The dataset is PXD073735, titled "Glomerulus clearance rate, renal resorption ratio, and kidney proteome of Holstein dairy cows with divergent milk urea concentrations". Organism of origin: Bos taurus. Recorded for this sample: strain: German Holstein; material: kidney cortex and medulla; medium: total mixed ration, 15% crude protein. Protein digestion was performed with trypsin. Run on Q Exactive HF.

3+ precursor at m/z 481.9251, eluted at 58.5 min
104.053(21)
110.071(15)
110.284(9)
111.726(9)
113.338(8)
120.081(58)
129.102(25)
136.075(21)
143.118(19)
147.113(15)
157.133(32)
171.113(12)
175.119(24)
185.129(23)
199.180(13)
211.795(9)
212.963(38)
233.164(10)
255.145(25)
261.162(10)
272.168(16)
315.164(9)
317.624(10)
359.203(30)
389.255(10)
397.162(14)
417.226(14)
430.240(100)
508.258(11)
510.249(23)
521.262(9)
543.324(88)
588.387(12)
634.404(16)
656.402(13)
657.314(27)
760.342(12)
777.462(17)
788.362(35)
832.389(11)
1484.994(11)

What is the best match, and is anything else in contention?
{"MQHLFMILASPR": "near certain, 99%"}

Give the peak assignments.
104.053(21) imm(M)
110.071(15) imm(H)
110.284(9) unknown
111.726(9) unknown
113.338(8) unknown
120.081(58) imm(F)
129.102(25) unknown
136.075(21) unknown
143.118(19) unknown
147.113(15) unknown
157.133(32) int LA-28
171.113(12) unknown
175.119(24) y1
185.129(23) int LA
199.180(13) unknown
211.795(9) unknown
212.963(38) unknown
233.164(10) int LF-28
255.145(25) y2-17
261.162(10) int LF
272.168(16) y2
315.164(9) unknown
317.624(10) unknown
359.203(30) y3
389.255(10) unknown
397.162(14) b3
417.226(14) unknown
430.240(100) y4
508.258(11) unknown
510.249(23) b4
521.262(9) unknown
543.324(88) y5
588.387(12) unknown
634.404(16) unknown
656.402(13) y6
657.314(27) b5
760.342(12) unknown
777.462(17) unknown
788.362(35) b6
832.389(11) unknown
1484.994(11) unknown

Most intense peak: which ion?
The peak at m/z 430.240 is y4: the last 4 residues (ASPR), charge 1+.